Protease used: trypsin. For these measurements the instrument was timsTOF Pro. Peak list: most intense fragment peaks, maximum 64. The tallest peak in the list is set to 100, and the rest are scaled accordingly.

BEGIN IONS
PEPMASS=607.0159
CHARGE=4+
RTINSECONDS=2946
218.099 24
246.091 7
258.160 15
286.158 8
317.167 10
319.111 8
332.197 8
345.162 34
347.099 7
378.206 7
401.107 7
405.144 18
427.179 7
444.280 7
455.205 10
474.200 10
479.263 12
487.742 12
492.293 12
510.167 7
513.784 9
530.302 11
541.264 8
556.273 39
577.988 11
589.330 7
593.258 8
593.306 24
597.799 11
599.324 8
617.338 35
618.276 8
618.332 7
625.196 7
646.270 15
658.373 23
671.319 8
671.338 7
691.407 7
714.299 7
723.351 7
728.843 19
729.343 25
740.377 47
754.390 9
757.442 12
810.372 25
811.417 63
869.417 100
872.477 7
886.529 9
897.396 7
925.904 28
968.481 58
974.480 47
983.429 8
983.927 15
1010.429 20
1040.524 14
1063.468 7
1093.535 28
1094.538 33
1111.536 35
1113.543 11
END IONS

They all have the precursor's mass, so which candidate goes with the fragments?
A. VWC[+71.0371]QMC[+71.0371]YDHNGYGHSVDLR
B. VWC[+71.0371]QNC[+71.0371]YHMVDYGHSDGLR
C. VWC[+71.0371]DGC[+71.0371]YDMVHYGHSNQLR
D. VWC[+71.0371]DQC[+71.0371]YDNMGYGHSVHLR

Selected: C, VWC[+71.0371]DGC[+71.0371]YDMVHYGHSNQLR. Matches among the b and y ions: 3 for A, 2 for B, 15 for C and 3 for D.

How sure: 99%
Annotated peaks: 530.302 is y4 | 617.338 is y5 | 754.390 is y6 | 811.417 is y7 | 974.480 is y8 | 487.742 is y8++ | 1111.536 is y9 | 556.273 is y9++ | 671.319 is y11++ | 728.843 is y12++ | 810.372 is y13++ | 897.396 is y14++ | 925.904 is y15++ | 983.429 is y16++ | 286.158 is b2 | 599.324 is y5-H2O | 1093.535 is y9-H2O | 258.160 is a2 | 347.099 is int. C[+71.0371]DG | 510.167 is int. DGC[+71.0371]Y | 729.343 is y12++ 13C | 983.927 is y16++ 13C | 1094.538 is y9-H2O 13C